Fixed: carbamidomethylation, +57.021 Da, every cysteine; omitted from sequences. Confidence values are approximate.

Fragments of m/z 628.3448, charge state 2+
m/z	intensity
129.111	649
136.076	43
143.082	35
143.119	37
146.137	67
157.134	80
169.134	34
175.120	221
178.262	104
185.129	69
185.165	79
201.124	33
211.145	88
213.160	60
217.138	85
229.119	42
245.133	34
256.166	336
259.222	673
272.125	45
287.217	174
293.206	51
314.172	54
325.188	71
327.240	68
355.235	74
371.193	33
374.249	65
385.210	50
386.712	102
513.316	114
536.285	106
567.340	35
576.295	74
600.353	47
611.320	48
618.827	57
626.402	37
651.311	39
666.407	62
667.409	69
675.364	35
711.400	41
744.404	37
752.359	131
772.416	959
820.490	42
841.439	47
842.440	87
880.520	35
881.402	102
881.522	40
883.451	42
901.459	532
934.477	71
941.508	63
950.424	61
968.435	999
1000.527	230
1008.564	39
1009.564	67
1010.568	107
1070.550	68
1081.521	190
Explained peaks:
143.082 → b2
175.120 → y1
256.166 → b3
327.240 → a4
355.235 → b4
386.712 → y7(2+)
576.295 → y5
675.364 → y6
772.416 → y7
883.451 → y8-H2O
901.459 → y8
1000.527 → y9
Assignment: AALVEPVACVAR
Confidence in the match: 99%
Modified residues: only the fixed ones
Monoisotopic mass: 1254.6754 Da
Precursor error: -0.3 ppm
Explained intensity: 33%
Bond coverage: 7 of 11
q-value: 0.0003
Source protein: L-iditol 2-dehydrogenase protein (RHE_PD00350, Q8KKS7)
Position in protein: 145-156
Organism: Rhizobium etli
Precursor neutral mass: 1254.675 Da

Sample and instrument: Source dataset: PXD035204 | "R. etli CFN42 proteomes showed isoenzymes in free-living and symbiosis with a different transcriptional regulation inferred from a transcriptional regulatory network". The biological material was derived from Rhizobium etli CFN 42. The proteins were cleaved with trypsin. The instrument in this experiment was LTQ; ions were fragmented by HCD.